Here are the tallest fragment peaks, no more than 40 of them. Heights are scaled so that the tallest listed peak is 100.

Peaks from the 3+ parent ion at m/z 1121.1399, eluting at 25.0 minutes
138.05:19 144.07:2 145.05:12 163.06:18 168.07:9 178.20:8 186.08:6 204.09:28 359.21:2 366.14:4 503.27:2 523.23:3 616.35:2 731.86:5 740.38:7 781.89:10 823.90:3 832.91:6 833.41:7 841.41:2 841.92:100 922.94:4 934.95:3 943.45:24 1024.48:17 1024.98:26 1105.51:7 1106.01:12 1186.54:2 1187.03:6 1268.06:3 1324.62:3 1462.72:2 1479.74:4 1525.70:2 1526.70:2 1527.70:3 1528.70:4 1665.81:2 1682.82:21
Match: [TMT6plex]-ESGIQNVSTC[Carbamidomethyl]R, glycosylated (about 1882 Da of glycan, composition uncertain)
Estimated confidence: fairly confident, 90%
Not ruled out: -
Ions assigned:
138.05 19 HexNAc fragment
144.07 2 HexNAc fragment
145.05 12 ?
163.06 18 ?
168.07 9 HexNAc-2H2O
178.20 8 ?
186.08 6 HexNAc-H2O
204.09 28 HexNAc
359.21 2 b1
366.14 4 HexHexNAc
503.27 2 b3
523.23 3 y4
616.35 2 b4
731.86 5 ?
740.38 7 Y0^2+
781.89 10 ?
823.90 3 ?
832.91 6 ?
833.41 7 ?
841.41 2 b6-NH3
841.92 100 Y1^2+
922.94 4 ?
934.95 3 ?
943.45 24 Y2^2+
1024.48 17 Y3^2+
1024.98 26 Y3^2+ M+1
1105.51 7 Y4^2+
1106.01 12 Y4^2+ M+1
1186.54 2 Y5^2+
1187.03 6 Y5^2+ M+1
1268.06 3 ?
1324.62 3 ?
1462.72 2 ?
1479.74 4 Y0
1525.70 2 ?
1526.70 2 ?
1527.70 3 ?
1528.70 4 ?
1665.81 2 ?
1682.82 21 Y1

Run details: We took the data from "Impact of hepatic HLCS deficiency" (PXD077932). Sample species: Mus musculus. Liver lysed in 8 M urea/TEAB, digested with LysC and trypsin, TMT 10-plex labelled, basic pH reverse-phase fractionation into 24 fractions, each run 2 h on Easy nLC 1200 with Orbitrap Fusion Lumos, HCD MS2. Experimental condition: run type: fraction series; material: liver; genotype: Hlcs floxed; time: 24 h fasted; tmt mix: eGFP-injected control and iCre-injected Hlcs liver knockout; fraction: 4. Digest: trypsin. Run on Orbitrap Fusion Lumos, fragmented with HCD.